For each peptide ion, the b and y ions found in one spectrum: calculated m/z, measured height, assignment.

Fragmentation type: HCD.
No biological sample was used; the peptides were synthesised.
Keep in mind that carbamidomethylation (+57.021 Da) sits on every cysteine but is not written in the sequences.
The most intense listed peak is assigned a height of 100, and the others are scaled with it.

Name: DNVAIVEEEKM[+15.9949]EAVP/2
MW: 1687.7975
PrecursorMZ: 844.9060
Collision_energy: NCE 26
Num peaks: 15
116.071 66 y1
215.139 27 y2
230.077 27 b2
329.146 39 b3
400.183 63 b4
513.267 46 b5
612.335 22 b6
637.800 32 b11 2+
702.322 100 b12 2+
737.840 54 b13 2+
741.378 9 b7
870.420 9 b8
999.463 14 b9
1127.558 12 b10
1474.673 17 b13

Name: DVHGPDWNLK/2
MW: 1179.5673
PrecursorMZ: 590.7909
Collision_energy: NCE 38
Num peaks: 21
147.113 67 y1
215.103 3 b2
260.197 41 y2
311.135 1 b6 2+
352.162 100 b3
374.240 36 y3
404.175 2 b7 2+
409.183 30 b4
415.214 1 y7 2+
461.196 1 b8 2+
483.743 38 y8 2+
506.236 5 b5
560.319 38 y4
621.263 37 b6
675.346 6 y5
772.399 22 y6
807.342 11 b7
829.420 58 y7
921.385 16 b8
966.479 7 y8
1034.469 1 b9

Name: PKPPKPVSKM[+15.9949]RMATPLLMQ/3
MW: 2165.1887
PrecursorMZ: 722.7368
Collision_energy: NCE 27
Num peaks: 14
147.076 100 y1
226.155 38 b2
278.117 51 y2
323.208 16 b3
391.201 4 y3
601.338 8 y5
668.351 15 y11 2+
783.436 13 b14 2+
888.505 36 b16 2+
922.501 8 y16 2+
945.047 84 b17 2+
971.028 48 y17 2+
1010.567 40 b18 2+
1035.075 12 y18 2+

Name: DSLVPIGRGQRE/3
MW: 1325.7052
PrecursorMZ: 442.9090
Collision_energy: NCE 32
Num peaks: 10
148.060 5 y1
203.066 7 b2
316.150 5 b3
351.686 2 y6 2+
408.228 5 y7 2+
456.754 100 y8 2+
489.242 3 y4
506.288 42 y9 2+
562.830 25 y10 2+
912.501 1 y8

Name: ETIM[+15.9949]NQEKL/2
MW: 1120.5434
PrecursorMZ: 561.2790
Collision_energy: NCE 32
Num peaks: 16
132.102 12 y1
231.098 20 b2
260.197 53 y2
344.182 5 b3
389.239 18 y3
389.692 9 y6 2+
446.234 15 y7 2+
491.217 3 b4
496.758 3 y8 2+
517.298 11 y4
605.260 4 b5
631.341 59 y5
733.319 3 b6
778.376 100 y6
891.460 37 y7
992.508 6 y8

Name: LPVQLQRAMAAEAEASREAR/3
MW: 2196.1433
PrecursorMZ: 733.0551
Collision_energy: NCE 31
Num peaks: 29
175.119 62 y1
211.144 15 b2
246.156 100 y2
310.213 5 b3
345.188 33 y6 2+
375.199 4 y3
418.261 2 b7 2+
438.271 8 b4
445.228 58 y8 2+
453.780 3 b8 2+
519.300 5 b9 2+
531.300 28 y4
554.818 3 b10 2+
580.786 7 y11 2+
590.337 3 b11 2+
646.307 18 y12 2+
654.858 16 b12 2+
681.825 11 y13 2+
689.369 5 y6
690.377 7 b13 2+
823.905 4 y15 2+
880.447 3 y16 2+
889.449 7 y8
911.983 5 b17 2+
976.505 54 b18 2+
994.011 5 y18 2+
1012.023 12 b19 2+
1308.709 11 b12
1508.789 5 b14

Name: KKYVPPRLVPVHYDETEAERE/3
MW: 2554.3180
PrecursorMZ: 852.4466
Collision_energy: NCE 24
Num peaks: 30
129.102 23 b2 2+
257.197 22 b2
304.162 3 y2
420.261 8 b3
504.241 4 y4
519.329 27 b4
541.348 6 b9 2+
589.874 2 b10 2+
633.284 3 y5
639.408 5 b11 2+
639.765 25 y10 2+
707.938 32 b12 2+
734.332 5 y6
737.826 16 y12 2+
789.469 11 b13 2+
843.902 8 y14 2+
863.374 11 y7
911.504 4 b15 2+
970.479 3 y16 2+
978.401 16 y8
1019.005 94 y17 2+
1026.549 3 b17 2+
1068.540 24 y18 2+
1081.688 5 b9
1126.589 4 b19 2+
1141.464 16 y9
1150.071 100 y19 2+
1214.119 13 y20 2+
1277.809 4 b11
1278.523 2 y10

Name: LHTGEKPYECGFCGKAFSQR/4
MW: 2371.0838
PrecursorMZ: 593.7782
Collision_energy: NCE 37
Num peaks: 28
175.119 21 y1
251.150 100 b2
303.178 5 y2
352.198 7 b3
368.709 4 y6 2+
390.210 27 y3
477.235 10 y8 2+
537.278 57 y4
550.769 6 y9 2+
569.585 7 y14 3+
579.280 18 y10 2+
608.315 88 y5
612.284 10 y15 3+
612.612 5 b16 3+
659.295 24 y11 2+
674.305 4 y17 3+
707.988 10 y18 3+
723.816 21 y12 2+
736.410 12 y6
793.432 40 y7
805.348 19 y13 2+
853.874 51 y14 2+
953.462 28 y8
1100.531 5 y9
1157.552 13 y10
1272.568 4 b11
1317.583 14 y11
1446.625 8 y12

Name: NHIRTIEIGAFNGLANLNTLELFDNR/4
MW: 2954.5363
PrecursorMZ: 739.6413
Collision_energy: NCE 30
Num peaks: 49
175.119 8 y1
252.109 12 b2
276.132 2 y4 2+
289.162 37 y2
311.675 2 b5 2+
365.193 2 b3
368.217 2 b6 2+
404.189 13 y3
432.738 17 b7 2+
456.246 1 b12 3+
475.253 12 b13 3+
489.280 11 b8 2+
504.261 2 y8 2+
517.791 29 b9 2+
521.294 2 b4
536.627 1 b15 3+
551.257 36 y4
553.309 42 b10 2+
612.336 10 b17 3+
617.825 1 y10 2+
622.342 2 b5
626.844 19 b11 2+
650.350 1 b18 3+
664.341 41 y5
683.865 17 b12 2+
684.032 6 b19 3+
712.376 100 b13 2+
735.426 8 b6
768.918 20 b14 2+
793.384 57 y6
804.436 23 b15 2+
852.439 2 y15 2+
861.458 21 b16 2+
864.457 19 y23 3+
864.469 19 b7
906.468 32 y7
918.000 9 b17 2+
975.021 4 b18 2+
977.553 16 b8
1007.516 23 y8
1025.545 4 b19 2+
1034.574 6 b9
1105.611 17 b10
1121.559 33 y9
1146.608 4 b21 2+
1234.643 6 y10
1252.680 5 b11
1348.686 5 y11
1419.723 2 y12

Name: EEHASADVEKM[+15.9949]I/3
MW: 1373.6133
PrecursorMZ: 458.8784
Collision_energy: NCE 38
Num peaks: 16
132.102 13 y1
277.614 3 b5 2+
279.137 92 y2
318.175 3 y5 2+
396.151 100 b3
407.232 49 y3
467.188 51 b4
536.275 22 y4
554.221 31 b5
625.258 12 b6
635.343 9 y5
740.285 53 b7
750.370 3 y6
839.353 8 b8
968.396 5 b9
1096.491 2 b10

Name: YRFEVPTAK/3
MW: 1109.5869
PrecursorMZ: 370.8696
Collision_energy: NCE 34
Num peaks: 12
147.113 57 y1
208.629 20 y4 2+
218.150 28 y2
234.124 15 b3 2+
298.645 2 b4 2+
319.198 31 y3
320.172 27 b2
348.179 3 b5 2+
416.250 49 y4
467.240 16 b3
596.283 100 b4
695.351 7 b5

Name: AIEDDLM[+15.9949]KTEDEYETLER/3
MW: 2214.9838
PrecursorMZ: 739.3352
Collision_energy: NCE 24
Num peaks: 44
175.119 6 y1
185.128 43 b2
259.650 1 y4 2+
304.162 5 y2
314.171 6 b3
405.703 5 y6 2+
417.246 6 y3
429.198 2 b4
466.723 1 b8 2+
470.225 1 y7 2+
517.247 2 b9 2+
518.293 21 y4
527.738 1 y8 2+
544.225 4 b5
581.768 2 b10 2+
639.282 6 b11 2+
642.783 1 y10 2+
647.336 27 y5
657.309 2 b6
703.803 9 b12 2+
706.831 7 y11 2+
780.348 10 y12 2+
785.335 2 b13 2+
804.344 3 b7
810.399 22 y6
836.890 9 y13 2+
849.856 2 b14 2+
894.404 13 y14 2+
900.380 1 b15 2+
932.439 1 b8
939.442 8 y7
951.917 32 y15 2+
956.922 1 b16 2+
1016.439 100 y16 2+
1021.443 1 b17 2+
1033.487 2 b9
1054.469 16 y8
1072.981 1 y17 2+
1162.530 2 b10
1183.511 5 y9
1277.557 2 b11
1284.559 4 y10
1406.599 3 b12
1412.654 2 y11